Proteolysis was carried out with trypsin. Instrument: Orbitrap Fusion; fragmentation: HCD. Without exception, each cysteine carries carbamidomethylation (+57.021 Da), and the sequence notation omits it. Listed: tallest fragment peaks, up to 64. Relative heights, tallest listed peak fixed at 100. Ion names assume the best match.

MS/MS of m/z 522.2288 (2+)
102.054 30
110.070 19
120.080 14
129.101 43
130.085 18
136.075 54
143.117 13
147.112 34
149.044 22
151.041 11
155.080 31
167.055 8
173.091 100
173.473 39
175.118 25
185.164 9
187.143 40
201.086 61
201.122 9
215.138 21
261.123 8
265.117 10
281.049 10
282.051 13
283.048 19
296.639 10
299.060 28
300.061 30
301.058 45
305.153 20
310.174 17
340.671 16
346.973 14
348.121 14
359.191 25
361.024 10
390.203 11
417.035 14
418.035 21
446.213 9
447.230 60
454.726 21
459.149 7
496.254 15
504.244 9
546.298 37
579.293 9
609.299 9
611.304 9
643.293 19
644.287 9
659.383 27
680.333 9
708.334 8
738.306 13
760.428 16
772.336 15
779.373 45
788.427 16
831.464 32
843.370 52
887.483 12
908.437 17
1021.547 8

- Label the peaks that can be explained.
  - 147.112: y1 +K
- 310.174: y2 +Y
- 496.254: y3 +W
- 643.293: y4 +M[Oxidation]
- 772.336: y5 +E
- 843.370: y6 +A
- 201.086: b2 +AE
- 129.101: y1-H2O
- 130.085: y1-NH3
- 579.293: y4-CH4SO
- 708.334: y5-CH4SO
- 779.373: y6-CH4SO
- 173.091: a2
- 348.121: internal AEM[Oxidation]
- 102.054: E immonium
- 136.075: Y immonium

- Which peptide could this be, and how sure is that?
  1) AEAEM[Oxidation]WYK | 99%

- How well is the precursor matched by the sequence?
  Computed m/z 522.2288, giving +0.1 ppm error.

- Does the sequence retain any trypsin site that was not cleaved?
  Zero.

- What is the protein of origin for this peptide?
  Keratin, type II cytoskeletal 8 (H4Q32_015947, A0ABQ8LGT7), residues 355 to 362 (other genes whose proteins hold it: 1).